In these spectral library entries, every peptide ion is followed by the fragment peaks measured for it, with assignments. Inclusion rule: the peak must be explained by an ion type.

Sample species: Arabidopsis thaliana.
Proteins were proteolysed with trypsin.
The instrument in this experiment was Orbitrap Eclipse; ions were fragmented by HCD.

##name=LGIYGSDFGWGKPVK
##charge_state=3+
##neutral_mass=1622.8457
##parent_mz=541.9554
mass|Abundance|ion
120.080|33|imm(F)
136.075|48|imm(Y)
143.117|100|a2+
147.113|43|y1+
159.091|21|imm(W)
171.113|24|b2+
343.232|59|y3+
528.351|38|y5+
589.301|55|y11++
670.834|60|y12++
771.451|44|y7+
ID confidence: 0.99

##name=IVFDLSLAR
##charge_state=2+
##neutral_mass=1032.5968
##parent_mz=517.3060
mass|Abundance|ion
86.096|69|imm(L/I)
120.080|8|imm(F)
175.118|9|y1+
185.164|65|a2+
213.160|33|b2+
446.269|8|y4+
559.356|37|y5+
674.381|20|y6+
821.452|100|y7+
920.513|18|y8+
ID confidence: 0.99

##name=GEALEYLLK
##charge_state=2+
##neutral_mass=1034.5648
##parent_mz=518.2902
mass|Abundance|ion
84.044|18|imm(E-H2O)
84.081|9|imm(K-NH3)
86.096|100|imm(L/I)
102.055|15|imm(E)
129.102|18|y1-H2O+
130.086|9|y1-NH3+
136.076|12|imm(Y)
147.112|14|y1+
157.133|21|AL-CO internal
159.076|74|a2+
185.128|13|AL internal
187.071|93|b2+
258.108|28|b3+
260.196|18|y2+
277.153|9|YL internal
293.115|7|EY internal
314.170|11|EAL internal
373.282|11|y3+
406.197|24|LEY internal
477.237|11|ALEY internal
536.346|23|y4+
665.385|39|y5+
778.469|51|y6+
849.508|70|y7+
ID confidence: 0.99

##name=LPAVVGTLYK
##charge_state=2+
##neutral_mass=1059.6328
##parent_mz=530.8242
mass|Abundance|ion
84.081|8|imm(K-NH3)
86.097|54|imm(L/I)
129.104|22|y1-H2O+
130.087|8|y1-NH3+
136.077|17|imm(Y)
141.104|25|PA-CO internal
147.114|21|y1+
169.099|46|PA internal
183.151|26|a2+
211.147|20|b2+
268.170|29|PAV internal
282.184|11|b3+
310.180|11|y2+
353.259|10|a4+
367.239|11|PAVV internal
381.251|7|b4+
423.269|7|y3+
474.289|100|y9++
581.337|34|y5+
680.408|54|y6+
779.478|52|y7+
850.515|74|y8+
947.566|27|y9+
ID confidence: 0.99

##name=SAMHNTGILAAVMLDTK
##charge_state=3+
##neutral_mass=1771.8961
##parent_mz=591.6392
mass|Abundance|ion
110.071|14|imm(H)
129.102|15|y1-H2O+
130.086|6|y1-NH3+
147.112|11|y1+
230.149|10|y2-H2O+
242.148|9|AAV internal
248.160|54|y2+
360.160|13|MLD internal
363.187|22|y3+
397.683|10|b8-H2O++
463.229|22|b9++
476.269|29|y4+
541.215|12|b5+
607.311|76|y5+
699.287|62|b7+
706.382|57|y6+
777.415|65|y7+
784.371|20|a8+
794.367|15|b8-H2O+
812.370|100|b8+
848.452|72|y8+
925.452|23|b9+
961.545|19|y9+
996.490|20|b10+
ID confidence: 0.99